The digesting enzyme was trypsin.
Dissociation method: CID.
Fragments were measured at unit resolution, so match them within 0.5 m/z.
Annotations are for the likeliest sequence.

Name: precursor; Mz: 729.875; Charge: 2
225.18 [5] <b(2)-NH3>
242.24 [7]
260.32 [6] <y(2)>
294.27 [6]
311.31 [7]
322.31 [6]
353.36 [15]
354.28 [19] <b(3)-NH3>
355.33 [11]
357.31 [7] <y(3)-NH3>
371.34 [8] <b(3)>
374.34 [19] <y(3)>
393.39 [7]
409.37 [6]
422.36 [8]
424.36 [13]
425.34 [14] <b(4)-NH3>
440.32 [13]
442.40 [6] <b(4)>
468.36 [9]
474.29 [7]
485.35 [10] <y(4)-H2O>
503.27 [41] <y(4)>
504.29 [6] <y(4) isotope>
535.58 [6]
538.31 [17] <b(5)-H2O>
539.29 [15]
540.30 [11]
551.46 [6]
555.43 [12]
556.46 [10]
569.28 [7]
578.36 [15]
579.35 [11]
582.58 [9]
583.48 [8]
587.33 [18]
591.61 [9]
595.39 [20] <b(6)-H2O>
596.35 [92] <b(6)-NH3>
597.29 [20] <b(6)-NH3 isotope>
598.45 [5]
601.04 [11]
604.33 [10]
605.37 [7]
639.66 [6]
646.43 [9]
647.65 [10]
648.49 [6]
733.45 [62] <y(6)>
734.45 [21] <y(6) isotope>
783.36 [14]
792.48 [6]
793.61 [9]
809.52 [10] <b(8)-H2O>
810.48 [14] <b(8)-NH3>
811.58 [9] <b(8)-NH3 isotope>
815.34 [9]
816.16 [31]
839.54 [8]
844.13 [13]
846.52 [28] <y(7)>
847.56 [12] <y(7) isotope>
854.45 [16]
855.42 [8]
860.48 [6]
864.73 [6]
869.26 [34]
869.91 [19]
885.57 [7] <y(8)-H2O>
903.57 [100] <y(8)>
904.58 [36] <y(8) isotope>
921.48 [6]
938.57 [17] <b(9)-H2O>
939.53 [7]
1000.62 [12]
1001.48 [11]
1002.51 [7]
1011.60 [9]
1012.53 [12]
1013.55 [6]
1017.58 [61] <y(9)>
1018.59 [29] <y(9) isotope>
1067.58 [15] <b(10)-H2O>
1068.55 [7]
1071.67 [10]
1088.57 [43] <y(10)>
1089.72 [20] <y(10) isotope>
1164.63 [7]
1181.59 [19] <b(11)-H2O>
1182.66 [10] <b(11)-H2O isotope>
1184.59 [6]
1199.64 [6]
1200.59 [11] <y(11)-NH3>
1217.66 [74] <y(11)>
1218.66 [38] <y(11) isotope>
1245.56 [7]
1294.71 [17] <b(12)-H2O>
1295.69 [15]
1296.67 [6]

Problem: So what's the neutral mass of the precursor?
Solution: 1457.735 Da, found by subtracting 1.00728 from the m/z and multiplying the difference by 2.

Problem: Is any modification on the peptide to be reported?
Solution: No modification to report.

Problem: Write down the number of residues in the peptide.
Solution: A total of 13 residues.

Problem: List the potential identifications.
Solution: QIEANGITEENIK
Conf.: 0.99
Also possible: none

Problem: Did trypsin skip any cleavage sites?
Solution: Zero missed sites.

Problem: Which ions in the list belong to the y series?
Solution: y2, y3, y4, y6, y7, y8, y9, y10 and y11.